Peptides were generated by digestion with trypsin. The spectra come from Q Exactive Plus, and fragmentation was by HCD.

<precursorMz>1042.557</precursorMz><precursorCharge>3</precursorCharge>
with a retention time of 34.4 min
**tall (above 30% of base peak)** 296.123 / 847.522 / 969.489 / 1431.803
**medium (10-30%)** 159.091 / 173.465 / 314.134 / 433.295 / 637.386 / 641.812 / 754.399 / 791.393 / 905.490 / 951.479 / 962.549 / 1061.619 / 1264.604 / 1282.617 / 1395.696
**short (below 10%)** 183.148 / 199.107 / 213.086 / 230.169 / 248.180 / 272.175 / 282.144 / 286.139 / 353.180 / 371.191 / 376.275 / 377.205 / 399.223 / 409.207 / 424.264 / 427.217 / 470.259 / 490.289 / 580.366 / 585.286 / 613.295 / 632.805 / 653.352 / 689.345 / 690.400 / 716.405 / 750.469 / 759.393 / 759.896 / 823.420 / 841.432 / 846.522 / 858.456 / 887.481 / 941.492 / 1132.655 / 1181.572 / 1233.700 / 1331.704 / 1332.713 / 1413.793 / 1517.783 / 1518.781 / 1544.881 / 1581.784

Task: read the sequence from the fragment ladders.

The neutral mass calculated from the precursor m/z 1042.557 and charge 3+ is 3124.649 Da.

y series, read from the C-terminus, beginning at water plus a proton (19.018):
y1 376.275: +357.257 = K(+229.16)
y2 433.295: +57.020 = G
y3 580.366: +147.071 = F
y4 637.386: +57.020 = G
y5 750.469: +113.083 = L/I
y6 847.522: +97.053 = P
y7 962.549: +115.027 = D
y8 1061.619: +99.070 = V
y9 1132.655: +71.036 = A
y10 1233.700: +101.045 = T
y12 1431.803: +198.103 = perhaps P + T (order unknown)
y13 1544.881: +113.078 = L/I
The gap from the last y ion to the whole peptide (MH+) is 1580.78, which corresponds to an unread stretch

Beginning at a proton (1.007), read the b ions from the N-terminus:
b1 377.205: +376.198 = M(+15.99) with the terminal +229.16
b2 490.289: +113.084 = L/I
b3 653.352: +163.063 = Y
b4 754.399: +101.047 = T
b5 841.432: +87.033 = S
b6 969.489: +128.057 = Q
b8 1181.572: +212.083 = perhaps D + P (order unknown)
b9 1282.617: +101.045 = T
b10 1395.696: +113.079 = L/I
b11 1581.784: +186.088 = W

Result: (+229.16)-M(+15.99)LYTSQ(212.083 Da)TLWL(198.103 Da)TAVDPLGFGK(+229.16), incomplete where a mass is shown. Each L may be isoleucine.

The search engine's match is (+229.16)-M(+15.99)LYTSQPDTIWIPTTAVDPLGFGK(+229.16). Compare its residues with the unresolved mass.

212.083: PD, 212.080 by calculation
198.103: PT, 198.100 by calculation
Peptide mass: 3124.656 Da (calculated).

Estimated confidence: 0.99
Marked peaks: {"y6+": 847.522, "b6+": 969.489, "y12+": 1431.803, "int. PDT-H2O": 296.123, "y7+": 962.549, "y4+": 637.386, "immonium W": 159.091, "int. PDT": 314.134, "y2+": 433.295, "b6-CH4SO+": 905.490, "b10+": 1395.696, "y8+": 1061.619, "b4+": 754.399, "b6-H2O+": 951.479, "b9-H2O+": 1264.604, "b9+": 1282.617, "int. PTTAVD": 585.286, "tag ion": 230.169, "int. PTTA": 371.191, "y9+": 1132.655, "b3+": 653.352, "y3+": 580.366, "b5+": 841.432, "int. PD": 213.086, "y1+": 376.275, "b8+": 1181.572, "a6+": 941.492, "b10-CH4SO+ iso1": 1332.713, "y5+": 750.469, "y12++": 716.405, "int. PTTAV": 470.259, "y10+": 1233.700, "b10-CH4SO+": 1331.704, "int. AVD": 286.139, "int. PDTI": 427.217, "int. PDTIW": 613.295, "y12-H2O+": 1413.793, "b2+": 490.289, "b4-CH4SO+": 690.400, "b11-CH4SO+ iso1": 1518.781, "y6++": 424.264, "y13+": 1544.881, "b11+": 1581.784, "b1+": 377.205, "b11-CH4SO+": 1517.783, "b5-H2O+": 823.420, "int. PT": 199.107}